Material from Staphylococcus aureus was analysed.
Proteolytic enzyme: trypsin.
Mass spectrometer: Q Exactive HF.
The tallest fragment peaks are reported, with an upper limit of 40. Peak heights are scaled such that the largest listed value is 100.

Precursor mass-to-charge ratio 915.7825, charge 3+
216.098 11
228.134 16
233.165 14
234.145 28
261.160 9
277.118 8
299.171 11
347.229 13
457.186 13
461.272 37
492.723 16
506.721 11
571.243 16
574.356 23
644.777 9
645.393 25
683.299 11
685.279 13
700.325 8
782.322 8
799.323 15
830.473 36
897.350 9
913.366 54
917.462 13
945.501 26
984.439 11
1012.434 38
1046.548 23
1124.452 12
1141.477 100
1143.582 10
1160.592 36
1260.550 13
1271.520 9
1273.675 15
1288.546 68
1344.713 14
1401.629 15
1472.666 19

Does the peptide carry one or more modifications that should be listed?
None to report.

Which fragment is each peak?
234.15 is y2+, 347.23 is y3+, 461.27 is y4+, 574.36 is y5+, 645.39 is y6+, 830.47 is y8+, 945.50 is y9+, 1046.55 is y10+, 1160.59 is y11+, 1273.68 is y12+, 1344.71 is y13+, 685.28 is b6+, 799.32 is b7+, 913.37 is b8+, 457.19 is b8++, 1012.43 is b9+, 506.72 is b9++, 1141.48 is b10+, 571.24 is b10++, 1288.55 is b11+, 644.78 is b11++, 1401.63 is b12+, 1472.67 is b13+, 1124.45 is b10-NH3+, 1271.52 is b11-NH3+, 984.44 is a9+, 1260.55 is a11+, 216.10 is internal NT, 228.13 is internal IN, 233.17 is internal FI-CO, 261.16 is internal FI, 277.12 is internal EF, 299.17 is internal AIN

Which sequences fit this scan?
{"MIDHGMNNVEFIAINTDGQALNLSK": "99%"}

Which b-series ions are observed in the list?
b6, b7, b8, b9, b10, b11, b12 and b13.

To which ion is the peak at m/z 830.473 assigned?
The identity of the m/z 830.473 peak is y8+: the last 8 residues (GQALNLSK), charge 1+.